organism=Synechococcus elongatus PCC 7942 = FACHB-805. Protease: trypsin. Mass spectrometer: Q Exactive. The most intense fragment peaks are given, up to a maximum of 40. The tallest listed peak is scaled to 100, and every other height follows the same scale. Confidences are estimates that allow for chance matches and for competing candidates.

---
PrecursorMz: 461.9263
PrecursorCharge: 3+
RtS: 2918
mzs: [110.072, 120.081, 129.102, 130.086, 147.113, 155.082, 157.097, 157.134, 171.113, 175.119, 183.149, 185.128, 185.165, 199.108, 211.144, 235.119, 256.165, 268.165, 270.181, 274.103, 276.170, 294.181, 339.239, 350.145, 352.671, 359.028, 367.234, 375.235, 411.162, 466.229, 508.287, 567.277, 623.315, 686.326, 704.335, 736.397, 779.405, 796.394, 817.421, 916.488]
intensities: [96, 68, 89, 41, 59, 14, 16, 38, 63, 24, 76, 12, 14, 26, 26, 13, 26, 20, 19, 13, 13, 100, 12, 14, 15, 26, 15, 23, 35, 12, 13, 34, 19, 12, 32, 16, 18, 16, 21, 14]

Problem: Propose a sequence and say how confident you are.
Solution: TPLGVVIHTGDFK
Reliability: confident
Also possible: none close

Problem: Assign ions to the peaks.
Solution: 147.113 is y1, 294.181 is y2, 466.229 is y4, 567.277 is y5, 704.335 is y6, 352.671 is y6++, 817.421 is y7, 916.488 is y8, 508.287 is y9++, 199.108 is b2, 129.102 is y1-H2O, 130.086 is y1-NH3, 276.170 is y2-H2O, 686.326 is y6-H2O, 171.113 is a2, 157.097 is internal-GV, 183.149 is internal-PL-CO, 211.144 is internal-PL, 256.165 is internal-GVV, 268.165 is internal-PLG, 270.181 is internal-LGV, 274.103 is internal-TGD, 367.234 is internal-PLGV, 411.162 is internal-HTGD, 110.072 is imm. H, 120.081 is imm. F

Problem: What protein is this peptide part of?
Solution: Ribonuclease J (rnj, Q31M43), residues 170 to 182 (shared; other genes: 1).

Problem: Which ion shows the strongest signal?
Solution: Identity of m/z 294.181: y2 - the last 2 residues (FK), charge 1+.

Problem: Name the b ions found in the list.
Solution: b2.

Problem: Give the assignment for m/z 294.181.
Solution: At m/z 294.181: y2, corresponding to the last 2 residues (FK), charge 1+.